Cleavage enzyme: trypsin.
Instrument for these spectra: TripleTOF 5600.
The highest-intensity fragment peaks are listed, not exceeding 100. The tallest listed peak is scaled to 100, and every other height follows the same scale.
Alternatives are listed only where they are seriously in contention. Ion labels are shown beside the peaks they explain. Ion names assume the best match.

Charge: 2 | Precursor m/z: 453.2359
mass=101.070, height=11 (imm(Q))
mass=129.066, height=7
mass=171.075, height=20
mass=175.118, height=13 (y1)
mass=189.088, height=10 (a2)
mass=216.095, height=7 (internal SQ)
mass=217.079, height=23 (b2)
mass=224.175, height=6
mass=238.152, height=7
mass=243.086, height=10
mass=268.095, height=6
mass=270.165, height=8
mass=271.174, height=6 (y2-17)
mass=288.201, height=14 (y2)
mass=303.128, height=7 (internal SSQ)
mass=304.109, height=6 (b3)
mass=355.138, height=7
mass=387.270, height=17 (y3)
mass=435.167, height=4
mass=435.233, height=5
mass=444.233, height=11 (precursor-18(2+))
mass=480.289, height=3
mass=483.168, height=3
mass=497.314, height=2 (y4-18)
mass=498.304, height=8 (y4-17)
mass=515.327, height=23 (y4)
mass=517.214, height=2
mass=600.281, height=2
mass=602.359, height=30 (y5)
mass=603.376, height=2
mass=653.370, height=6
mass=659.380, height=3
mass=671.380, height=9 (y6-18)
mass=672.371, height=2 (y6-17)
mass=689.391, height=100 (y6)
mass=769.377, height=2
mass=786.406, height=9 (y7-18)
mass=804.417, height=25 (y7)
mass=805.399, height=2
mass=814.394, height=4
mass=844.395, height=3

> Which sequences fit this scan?
TDSSQVLR - 99%